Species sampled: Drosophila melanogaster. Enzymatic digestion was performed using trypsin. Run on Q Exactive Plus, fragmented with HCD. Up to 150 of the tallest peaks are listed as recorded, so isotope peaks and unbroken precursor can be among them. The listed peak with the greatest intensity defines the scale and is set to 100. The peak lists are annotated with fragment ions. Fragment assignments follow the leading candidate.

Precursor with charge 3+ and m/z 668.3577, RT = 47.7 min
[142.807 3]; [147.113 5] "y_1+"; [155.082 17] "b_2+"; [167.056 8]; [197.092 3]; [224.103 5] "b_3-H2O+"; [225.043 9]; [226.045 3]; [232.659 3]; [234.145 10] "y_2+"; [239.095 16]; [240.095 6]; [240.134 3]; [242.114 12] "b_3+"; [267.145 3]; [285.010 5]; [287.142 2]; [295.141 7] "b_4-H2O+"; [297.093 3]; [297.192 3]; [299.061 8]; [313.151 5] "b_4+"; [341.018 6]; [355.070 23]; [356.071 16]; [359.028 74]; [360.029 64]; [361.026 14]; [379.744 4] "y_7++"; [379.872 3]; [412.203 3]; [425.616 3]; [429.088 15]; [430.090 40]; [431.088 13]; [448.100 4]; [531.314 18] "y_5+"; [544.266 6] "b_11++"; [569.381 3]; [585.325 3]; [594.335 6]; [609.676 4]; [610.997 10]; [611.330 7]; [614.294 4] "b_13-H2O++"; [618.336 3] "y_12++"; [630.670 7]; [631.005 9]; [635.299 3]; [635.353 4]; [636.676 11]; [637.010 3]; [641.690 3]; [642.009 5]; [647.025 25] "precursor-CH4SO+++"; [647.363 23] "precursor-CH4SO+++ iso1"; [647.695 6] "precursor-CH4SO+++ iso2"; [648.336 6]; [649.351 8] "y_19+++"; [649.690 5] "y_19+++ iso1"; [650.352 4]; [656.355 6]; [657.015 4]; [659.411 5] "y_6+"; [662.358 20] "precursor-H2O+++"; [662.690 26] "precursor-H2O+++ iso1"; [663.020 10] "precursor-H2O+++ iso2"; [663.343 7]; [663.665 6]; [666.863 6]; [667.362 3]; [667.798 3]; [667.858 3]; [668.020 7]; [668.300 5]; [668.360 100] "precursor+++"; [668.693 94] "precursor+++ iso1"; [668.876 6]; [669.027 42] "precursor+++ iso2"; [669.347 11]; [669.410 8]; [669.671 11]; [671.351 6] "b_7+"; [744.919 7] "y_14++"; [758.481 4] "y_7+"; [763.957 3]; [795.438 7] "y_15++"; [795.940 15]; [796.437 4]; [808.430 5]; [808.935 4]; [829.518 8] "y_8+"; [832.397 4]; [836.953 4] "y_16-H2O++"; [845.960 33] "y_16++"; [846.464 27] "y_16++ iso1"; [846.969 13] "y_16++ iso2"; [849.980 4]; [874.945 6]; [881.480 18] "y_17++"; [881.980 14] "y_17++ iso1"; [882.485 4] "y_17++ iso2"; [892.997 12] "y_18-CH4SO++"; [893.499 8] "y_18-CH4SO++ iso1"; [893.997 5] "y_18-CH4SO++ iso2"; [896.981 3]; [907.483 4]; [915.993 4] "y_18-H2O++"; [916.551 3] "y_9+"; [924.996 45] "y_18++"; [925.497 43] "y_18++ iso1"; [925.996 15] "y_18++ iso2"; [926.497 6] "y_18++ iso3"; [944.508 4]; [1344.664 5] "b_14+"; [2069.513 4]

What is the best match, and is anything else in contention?
GPSATTRPAM(ox)TSAVKPTVSK, almost certain